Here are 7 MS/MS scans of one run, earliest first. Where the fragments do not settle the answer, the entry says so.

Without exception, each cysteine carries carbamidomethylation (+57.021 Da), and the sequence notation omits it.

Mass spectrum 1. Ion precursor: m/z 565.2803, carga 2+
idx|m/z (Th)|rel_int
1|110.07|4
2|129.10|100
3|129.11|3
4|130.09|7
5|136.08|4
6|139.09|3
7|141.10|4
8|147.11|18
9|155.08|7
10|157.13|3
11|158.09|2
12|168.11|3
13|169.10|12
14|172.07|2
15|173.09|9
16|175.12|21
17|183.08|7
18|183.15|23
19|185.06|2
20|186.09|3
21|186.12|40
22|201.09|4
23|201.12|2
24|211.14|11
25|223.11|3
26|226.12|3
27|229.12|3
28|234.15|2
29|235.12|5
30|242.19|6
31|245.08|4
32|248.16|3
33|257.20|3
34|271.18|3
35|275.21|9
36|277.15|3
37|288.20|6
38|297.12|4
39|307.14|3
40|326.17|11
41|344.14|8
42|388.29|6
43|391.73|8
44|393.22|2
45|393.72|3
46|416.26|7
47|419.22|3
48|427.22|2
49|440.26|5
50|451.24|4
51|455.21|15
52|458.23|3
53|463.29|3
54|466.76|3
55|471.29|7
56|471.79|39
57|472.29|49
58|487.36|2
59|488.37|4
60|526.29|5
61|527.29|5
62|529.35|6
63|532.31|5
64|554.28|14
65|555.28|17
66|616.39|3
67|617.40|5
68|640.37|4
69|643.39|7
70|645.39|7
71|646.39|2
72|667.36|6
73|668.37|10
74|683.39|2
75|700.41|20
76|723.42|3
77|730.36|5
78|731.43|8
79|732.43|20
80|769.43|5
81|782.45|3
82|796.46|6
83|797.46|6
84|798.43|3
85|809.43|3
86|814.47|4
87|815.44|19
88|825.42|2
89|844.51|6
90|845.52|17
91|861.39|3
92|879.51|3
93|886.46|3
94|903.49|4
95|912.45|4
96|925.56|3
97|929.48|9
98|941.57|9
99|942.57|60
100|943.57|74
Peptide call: EANN[Deamidated]GNLQLR
ID confidence: 0.90
Mods: deamidation on N4; Precursor error: -5.6 ppm; Matched intensity: 14%; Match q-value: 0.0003; Neutral mass: 1128.546 Da; Stretches of unproven order: E1-A2
Annotation: 129.11 (immonium R), 158.09 (y1-17), 173.09 (a2), 175.12 (y1), 183.08 (b2-18), 201.09 (b2), 271.18 (y2-17), 288.20 (y2), 297.12 (b3-18), 416.26 (y3), 529.35 (y4), 643.39 (y5), 683.39 (y6-17), 700.41 (y6), 815.44 (y7), 912.45 (y8-17), 929.48 (y8)

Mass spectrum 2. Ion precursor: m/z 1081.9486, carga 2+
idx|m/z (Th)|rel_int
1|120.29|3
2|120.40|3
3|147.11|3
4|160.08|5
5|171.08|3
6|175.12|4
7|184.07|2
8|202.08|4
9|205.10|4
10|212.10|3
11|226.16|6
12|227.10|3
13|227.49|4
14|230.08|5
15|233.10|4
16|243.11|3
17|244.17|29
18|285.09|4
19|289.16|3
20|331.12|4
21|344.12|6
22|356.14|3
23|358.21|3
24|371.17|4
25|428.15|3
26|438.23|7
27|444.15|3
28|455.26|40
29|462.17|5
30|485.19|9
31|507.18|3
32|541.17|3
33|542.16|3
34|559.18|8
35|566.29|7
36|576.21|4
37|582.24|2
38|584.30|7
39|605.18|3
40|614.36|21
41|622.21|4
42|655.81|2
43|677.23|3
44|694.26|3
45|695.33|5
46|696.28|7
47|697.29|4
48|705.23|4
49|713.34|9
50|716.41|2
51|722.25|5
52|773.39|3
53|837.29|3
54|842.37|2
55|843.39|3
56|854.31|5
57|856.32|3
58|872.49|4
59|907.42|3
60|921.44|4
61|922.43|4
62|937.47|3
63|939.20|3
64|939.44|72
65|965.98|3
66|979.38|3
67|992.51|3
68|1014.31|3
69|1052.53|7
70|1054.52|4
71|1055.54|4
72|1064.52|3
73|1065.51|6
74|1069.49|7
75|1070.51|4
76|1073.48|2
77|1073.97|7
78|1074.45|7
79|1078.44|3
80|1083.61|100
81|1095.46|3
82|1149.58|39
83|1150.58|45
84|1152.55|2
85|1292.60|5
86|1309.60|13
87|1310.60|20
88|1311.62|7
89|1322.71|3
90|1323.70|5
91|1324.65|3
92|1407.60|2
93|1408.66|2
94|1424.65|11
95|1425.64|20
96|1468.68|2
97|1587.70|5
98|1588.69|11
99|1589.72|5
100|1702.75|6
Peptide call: MTN[Deamidated]NNYDCPLPEEEPNPK
ID confidence: 0.55
Alternative assignments: MTNN[Deamidated]NYDCPLPEEEPNPK, 0.35; MTNNN[Deamidated]YDCPLPEEEPNPK, 0.05
Neutral mass: 2161.883 Da
Annotation (first sequence): 147.11 (y1), 202.08 (internal-N[Deamidated]N-28), 205.10 (a2), 212.10 (internal-PN), 226.16 (y2-18), 227.10 (internal-PE), 230.08 (internal-N[Deamidated]N), 233.10 (b2), 244.17 (y2), 344.12 (internal-N[Deamidated]NN), 356.14 (internal-PEE), 358.21 (y3), 371.17 (internal-CPL), 438.23 (y4-17), 444.15 (b4-18), 455.26 (y4), 462.17 (b4), 485.19 (internal-PEEE), 507.18 (internal-N[Deamidated]NNY), 559.18 (b5-17), 566.29 (y5-18), 576.21 (b5), 582.24 (internal-PEEEP), 584.30 (y5), 695.33 (y6-18), 696.28 (internal-PEEEPN), 713.34 (y6), 842.37 (y14-18^2), 854.31 (b7), 921.44 (y8-18), 939.44 (y8), 1052.53 (y9), 1149.58 (y10), 1150.58 (y10 iso1), 1309.60 (y11), 1310.60 (y11 iso1), 1407.60 (y12-17), 1424.65 (y12), 1587.70 (y13)

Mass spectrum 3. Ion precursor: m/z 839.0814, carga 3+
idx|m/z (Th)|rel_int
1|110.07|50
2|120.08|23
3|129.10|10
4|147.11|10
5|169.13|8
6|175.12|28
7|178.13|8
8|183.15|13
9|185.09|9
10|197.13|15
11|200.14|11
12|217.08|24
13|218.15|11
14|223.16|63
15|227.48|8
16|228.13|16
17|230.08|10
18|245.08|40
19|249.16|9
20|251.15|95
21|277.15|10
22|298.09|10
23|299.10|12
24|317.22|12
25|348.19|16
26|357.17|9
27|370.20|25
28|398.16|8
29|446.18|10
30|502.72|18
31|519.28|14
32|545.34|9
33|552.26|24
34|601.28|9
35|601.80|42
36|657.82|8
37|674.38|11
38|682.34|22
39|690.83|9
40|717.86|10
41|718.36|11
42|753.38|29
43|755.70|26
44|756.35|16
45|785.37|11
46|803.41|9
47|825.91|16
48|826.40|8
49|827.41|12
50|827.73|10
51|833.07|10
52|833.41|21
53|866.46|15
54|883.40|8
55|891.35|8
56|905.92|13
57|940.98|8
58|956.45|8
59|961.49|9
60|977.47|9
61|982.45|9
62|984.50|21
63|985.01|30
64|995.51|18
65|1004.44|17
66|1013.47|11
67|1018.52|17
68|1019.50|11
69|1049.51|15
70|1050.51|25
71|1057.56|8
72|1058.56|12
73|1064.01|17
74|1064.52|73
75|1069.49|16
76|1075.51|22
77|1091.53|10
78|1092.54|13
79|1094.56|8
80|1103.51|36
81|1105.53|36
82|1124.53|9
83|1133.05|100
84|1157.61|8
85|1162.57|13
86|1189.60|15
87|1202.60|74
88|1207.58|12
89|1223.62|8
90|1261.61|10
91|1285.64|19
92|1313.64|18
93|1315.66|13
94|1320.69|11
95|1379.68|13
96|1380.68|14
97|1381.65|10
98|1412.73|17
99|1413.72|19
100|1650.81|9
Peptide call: no reliable match
Neutral mass: 2514.222 Da

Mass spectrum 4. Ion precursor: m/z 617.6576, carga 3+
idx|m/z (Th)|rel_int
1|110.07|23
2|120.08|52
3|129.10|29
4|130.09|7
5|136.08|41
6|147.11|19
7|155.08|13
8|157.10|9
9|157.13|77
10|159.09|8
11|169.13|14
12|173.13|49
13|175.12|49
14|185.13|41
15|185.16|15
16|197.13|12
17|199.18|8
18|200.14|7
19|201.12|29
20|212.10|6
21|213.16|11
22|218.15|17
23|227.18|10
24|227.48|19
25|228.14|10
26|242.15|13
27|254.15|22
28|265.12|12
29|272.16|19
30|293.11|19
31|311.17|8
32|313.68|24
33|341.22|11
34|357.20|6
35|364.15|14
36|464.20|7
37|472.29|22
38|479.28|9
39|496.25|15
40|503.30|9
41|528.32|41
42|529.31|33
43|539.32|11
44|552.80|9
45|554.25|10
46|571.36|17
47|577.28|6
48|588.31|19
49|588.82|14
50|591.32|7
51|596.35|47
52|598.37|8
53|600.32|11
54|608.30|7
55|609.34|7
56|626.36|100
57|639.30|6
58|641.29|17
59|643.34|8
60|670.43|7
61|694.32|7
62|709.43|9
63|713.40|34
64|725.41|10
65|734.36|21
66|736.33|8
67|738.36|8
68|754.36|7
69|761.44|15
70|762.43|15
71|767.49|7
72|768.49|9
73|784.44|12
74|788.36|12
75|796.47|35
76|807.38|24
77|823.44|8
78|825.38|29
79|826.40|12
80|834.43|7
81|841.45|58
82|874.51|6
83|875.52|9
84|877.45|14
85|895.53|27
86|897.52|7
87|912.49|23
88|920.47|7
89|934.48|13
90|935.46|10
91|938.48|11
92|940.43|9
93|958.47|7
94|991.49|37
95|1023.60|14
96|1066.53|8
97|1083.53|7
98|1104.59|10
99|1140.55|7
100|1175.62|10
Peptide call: APHN[Deamidated]GFLSLAGASPGPVTR selected as M+1
ID confidence: 0.90
Mods: deamidation on N4; Matched intensity: 35%; Neutral mass: 1849.951 Da (M+1 peak); Stretches of unproven order: A1-L7, P16-T18
Annotation: 110.07 (immonium H), 120.08 (immonium F), 175.12 (y1), 228.14 (y4-17^2), 254.15 (internal-GPV), 313.68 (y6^2), 357.20 (y7^2), 472.29 (y4), 496.25 (b10-18^2), 529.31 (y5), 609.34 (y6-17), 626.36 (y6), 713.40 (y7), 738.36 (b7), 784.44 (y8), 807.38 (b8-18), 823.44 (y9-18), 825.38 (b8), 841.45 (y9), 912.49 (y10), 920.47 (b9-18), 938.48 (b9), 991.49 (b10-18), 1066.53 (b11)

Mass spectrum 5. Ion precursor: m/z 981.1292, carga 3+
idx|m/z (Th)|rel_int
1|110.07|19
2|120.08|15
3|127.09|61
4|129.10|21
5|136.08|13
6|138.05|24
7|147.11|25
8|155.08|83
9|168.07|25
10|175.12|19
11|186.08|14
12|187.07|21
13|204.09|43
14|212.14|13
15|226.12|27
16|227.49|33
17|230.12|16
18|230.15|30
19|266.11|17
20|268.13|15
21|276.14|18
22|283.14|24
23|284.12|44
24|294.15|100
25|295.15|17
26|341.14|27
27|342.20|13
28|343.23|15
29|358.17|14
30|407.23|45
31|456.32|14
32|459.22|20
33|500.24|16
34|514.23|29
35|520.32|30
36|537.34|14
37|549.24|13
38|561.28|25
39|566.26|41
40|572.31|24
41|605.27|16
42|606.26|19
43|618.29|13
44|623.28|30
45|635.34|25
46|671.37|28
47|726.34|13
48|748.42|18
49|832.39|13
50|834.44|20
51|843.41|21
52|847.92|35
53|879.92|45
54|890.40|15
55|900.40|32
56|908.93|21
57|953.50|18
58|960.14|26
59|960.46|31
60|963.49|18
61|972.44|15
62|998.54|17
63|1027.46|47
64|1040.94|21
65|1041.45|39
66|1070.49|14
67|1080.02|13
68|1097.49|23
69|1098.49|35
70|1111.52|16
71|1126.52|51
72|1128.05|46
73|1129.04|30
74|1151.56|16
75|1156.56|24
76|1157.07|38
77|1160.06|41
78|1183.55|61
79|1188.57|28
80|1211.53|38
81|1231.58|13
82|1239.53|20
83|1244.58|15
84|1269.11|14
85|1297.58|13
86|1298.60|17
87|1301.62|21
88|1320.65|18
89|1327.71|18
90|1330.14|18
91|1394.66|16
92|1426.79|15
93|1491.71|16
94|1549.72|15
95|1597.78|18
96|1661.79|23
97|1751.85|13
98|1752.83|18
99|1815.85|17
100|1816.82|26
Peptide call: GPEGPQGPP[Oxidation]GHVGPP[Oxidation]GPDECEILDIIM[Oxidation]K
ID confidence: 0.70
Neutral mass: 2940.366 Da
Annotation: 110.07 (immonium H), 127.09 (a2), 129.10 (y1-18), 147.11 (y1), 155.08 (b2), 187.07 (internal-EG), 226.12 (internal-PQ), 230.15 (y2-64), 266.11 (b3-18), 268.13 (internal-GPP[Oxidation]), 276.14 (y2-18), 283.14 (internal-GPQ), 284.12 (b3), 294.15 (y2), 341.14 (b4), 343.23 (y3-64), 407.23 (y3), 456.32 (y4-64), 514.23 (b11^2), 520.32 (y4), 549.24 (b6-17), 561.28 (internal-PP[Oxidation]GHVG), 566.26 (b6), 605.27 (b7-18), 606.26 (b7-17), 623.28 (b7), 635.34 (y5), 748.42 (y6), 847.92 (y15-64^2), 879.92 (y15^2), 890.40 (b10), 1027.46 (b11), 1040.94 (b21^2), 1041.45 (b21^2 iso1), 1097.49 (b22^2), 1111.52 (y20^2), 1126.52 (b12), 1128.05 (y21-64^2), 1156.56 (y22-64^2), 1157.07 (y22-64^2 iso1), 1160.06 (y21^2), 1183.55 (b13), 1188.57 (y22^2), 1211.53 (b24^2), 1394.66 (y11), 1491.71 (y12), 1597.78 (y14-64), 1661.79 (y14), 1751.85 (y16-64), 1815.85 (y16)

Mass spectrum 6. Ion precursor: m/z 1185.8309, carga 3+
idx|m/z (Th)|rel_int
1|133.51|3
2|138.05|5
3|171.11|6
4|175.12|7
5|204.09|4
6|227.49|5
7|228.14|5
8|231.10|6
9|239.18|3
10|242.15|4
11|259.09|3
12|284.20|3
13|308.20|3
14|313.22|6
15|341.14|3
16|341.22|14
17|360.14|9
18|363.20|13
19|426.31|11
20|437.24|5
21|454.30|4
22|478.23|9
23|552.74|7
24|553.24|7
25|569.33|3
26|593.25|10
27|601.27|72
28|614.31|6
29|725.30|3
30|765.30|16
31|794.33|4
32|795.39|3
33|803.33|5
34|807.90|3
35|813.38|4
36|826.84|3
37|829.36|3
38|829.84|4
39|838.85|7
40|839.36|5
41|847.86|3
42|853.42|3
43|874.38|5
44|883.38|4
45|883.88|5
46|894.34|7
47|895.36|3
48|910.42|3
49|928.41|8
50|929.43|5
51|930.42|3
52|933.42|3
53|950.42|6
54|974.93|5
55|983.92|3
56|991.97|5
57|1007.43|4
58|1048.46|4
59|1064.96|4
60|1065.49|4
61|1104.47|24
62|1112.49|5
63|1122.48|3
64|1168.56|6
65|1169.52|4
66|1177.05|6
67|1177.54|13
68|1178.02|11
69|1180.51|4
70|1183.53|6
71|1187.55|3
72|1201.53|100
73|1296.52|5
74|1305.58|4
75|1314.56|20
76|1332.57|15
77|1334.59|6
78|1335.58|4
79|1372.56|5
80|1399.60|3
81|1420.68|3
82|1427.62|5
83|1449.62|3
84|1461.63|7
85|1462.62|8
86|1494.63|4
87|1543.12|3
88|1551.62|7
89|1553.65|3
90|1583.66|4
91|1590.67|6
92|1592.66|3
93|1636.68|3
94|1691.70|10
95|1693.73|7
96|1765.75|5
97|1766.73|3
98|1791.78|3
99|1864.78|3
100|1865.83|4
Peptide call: LGLGIDEDDPTADDSSAAVTEEMPPLEGDDDTSR + a sodium ion in place of a proton (+21.982 Da) (site open)
ID confidence: 0.90
Neutral mass: 3554.471 Da
Annotation: 171.11 (b2), 175.12 (y1), 228.14 (internal-GLG), 231.10 (y4-17^2), 242.15 (internal-AAV), 259.09 (internal-EE), 284.20 (b3), 308.20 (internal-PPL), 313.22 (a4), 341.22 (b4), 360.14 (internal-TEE), 363.20 (y3), 426.31 (a5), 437.24 (internal-PPLE), 454.30 (b5), 478.23 (y4), 552.74 (y10^2), 569.33 (b6), 593.25 (y5), 601.27 (y11^2), 765.30 (y7), 795.39 (b8-18), 813.38 (b8), 894.34 (y8), 910.42 (b9-18), 928.41 (b9), 1007.43 (y9), 1104.47 (y10), 1122.48 (y21^2), 1183.53 (y11-18), 1201.53 (y11), 1314.56 (y25^2), 1332.57 (y12), 1449.62 (b14), 1461.63 (y13), 1543.12 (y29-17^2), 1551.62 (y29^2), 1590.67 (y14), 1636.68 (y31^2), 1691.70 (y15), 1765.75 (b18), 1864.78 (b19)

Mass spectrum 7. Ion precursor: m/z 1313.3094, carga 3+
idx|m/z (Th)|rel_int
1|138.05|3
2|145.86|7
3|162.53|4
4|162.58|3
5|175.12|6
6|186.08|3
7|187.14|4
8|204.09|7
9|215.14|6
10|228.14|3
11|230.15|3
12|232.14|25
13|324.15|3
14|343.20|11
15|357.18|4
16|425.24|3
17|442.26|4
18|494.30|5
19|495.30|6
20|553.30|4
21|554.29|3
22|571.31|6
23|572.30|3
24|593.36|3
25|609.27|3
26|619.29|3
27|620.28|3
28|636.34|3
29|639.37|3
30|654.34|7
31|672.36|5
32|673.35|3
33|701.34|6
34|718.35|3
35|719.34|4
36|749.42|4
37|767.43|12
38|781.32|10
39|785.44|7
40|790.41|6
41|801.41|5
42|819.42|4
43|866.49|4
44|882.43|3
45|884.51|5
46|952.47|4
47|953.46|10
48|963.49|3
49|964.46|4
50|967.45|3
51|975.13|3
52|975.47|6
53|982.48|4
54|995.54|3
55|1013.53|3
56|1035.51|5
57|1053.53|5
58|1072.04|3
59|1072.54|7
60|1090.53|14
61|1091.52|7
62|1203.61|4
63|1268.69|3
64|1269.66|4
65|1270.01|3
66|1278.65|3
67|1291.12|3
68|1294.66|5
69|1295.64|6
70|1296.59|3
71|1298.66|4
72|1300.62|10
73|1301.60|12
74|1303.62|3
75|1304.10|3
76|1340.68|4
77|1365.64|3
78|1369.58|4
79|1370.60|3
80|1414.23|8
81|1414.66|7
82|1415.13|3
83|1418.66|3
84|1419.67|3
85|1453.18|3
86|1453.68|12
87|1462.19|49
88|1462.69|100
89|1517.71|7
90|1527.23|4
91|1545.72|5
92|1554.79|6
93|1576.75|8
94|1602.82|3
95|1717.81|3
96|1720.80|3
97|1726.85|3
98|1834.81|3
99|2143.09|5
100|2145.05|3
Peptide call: TLQVETLVEPPEPCAEPATFGDTLHIHYSGSLVDGR selected as M+2
ID confidence: 0.99
Mods: only the fixed ones; Matched intensity: 59%; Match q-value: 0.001; Neutral mass: 3936.906 Da (M+2 peak); Stretches of unproven order: T1-L2, P10-E12, P13-E16, P17-F20, G21-D22, T23-L24, S29-D34
Annotation: 175.12 (y1), 187.14 (a2), 215.14 (b2), 228.14 (internal-QV), 232.14 (y2), 324.15 (internal-EPP), 343.20 (b3), 357.18 (internal-QVE), 425.24 (b4-17), 442.26 (b4), 553.30 (b5-18), 554.29 (b5-17), 571.31 (b5), 654.34 (b6-18), 672.36 (b6), 767.43 (b7-18), 785.44 (b7), 790.41 (y8), 866.49 (b8-18), 884.51 (b8), 953.46 (y9), 995.54 (b9-18), 1072.04 (y20^2), 1072.54 (y20^2 iso1), 1090.53 (y10), 1203.61 (y11), 1300.62 (y24^2), 1340.68 (y12), 1453.18 (y27-18^2), 1453.68 (y27-17^2), 1462.19 (y27^2), 1462.69 (y27^2 iso1), 1517.71 (y28-18^2), 1554.79 (y14), 1576.75 (b14-17), 1726.85 (y16), 2143.09 (y20)

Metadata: Derived from Bos taurus. The study follows how the rumen epithelium of dairy calves changes in protein make-up from birth to after weaning. Male Holstein calves were sampled at day 0, 30, 60 and 90 of age, five per age. Their rumen epithelium was profiled by label-free shotgun proteomics. The proteins were cleaved with trypsin. Mass spectrometer: Q Exactive HF. Fragmentation method: HCD.